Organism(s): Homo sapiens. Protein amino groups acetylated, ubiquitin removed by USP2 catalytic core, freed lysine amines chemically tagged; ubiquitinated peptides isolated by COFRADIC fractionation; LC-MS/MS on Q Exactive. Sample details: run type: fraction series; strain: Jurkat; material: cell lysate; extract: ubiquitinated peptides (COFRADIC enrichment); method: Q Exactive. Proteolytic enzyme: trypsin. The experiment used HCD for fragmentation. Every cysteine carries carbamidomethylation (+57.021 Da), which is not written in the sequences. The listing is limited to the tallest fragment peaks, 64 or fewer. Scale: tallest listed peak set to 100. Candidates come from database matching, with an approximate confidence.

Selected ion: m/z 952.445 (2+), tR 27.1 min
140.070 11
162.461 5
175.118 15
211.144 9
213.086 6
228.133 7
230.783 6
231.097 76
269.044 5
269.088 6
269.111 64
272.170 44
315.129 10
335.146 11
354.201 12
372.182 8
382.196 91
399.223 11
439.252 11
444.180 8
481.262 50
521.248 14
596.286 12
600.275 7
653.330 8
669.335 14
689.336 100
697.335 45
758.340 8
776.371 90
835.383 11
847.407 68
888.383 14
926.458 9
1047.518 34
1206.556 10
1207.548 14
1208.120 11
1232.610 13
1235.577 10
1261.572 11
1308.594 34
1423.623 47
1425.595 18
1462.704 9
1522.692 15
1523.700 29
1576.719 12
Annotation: 689.34 y6, 382.20 b3, 776.37 y7, 847.41 y8, 269.11 b2, 481.26 b4, 1423.62 y13, 697.34 b6, 1308.59 y12, 1047.52 y10, 1522.69 y14, 175.12 y1, 521.25 y4, 1207.55 y11, 596.29 b5, 354.20 a3, 335.15 y2, 140.07 b1
Candidates:
#1 [Acetyl]-PEIVDTCSLASPASVCR, 99%
Mods: acetylation on the N-terminus
Chemical formula: C78H130N22O29S2
Calculated monoisotopic mass: 1902.8815 Da
Intensity explained: 64%
Bonds covered: 13 of 16
Order taken from the database: S8-L9, P12-A13, S14-V15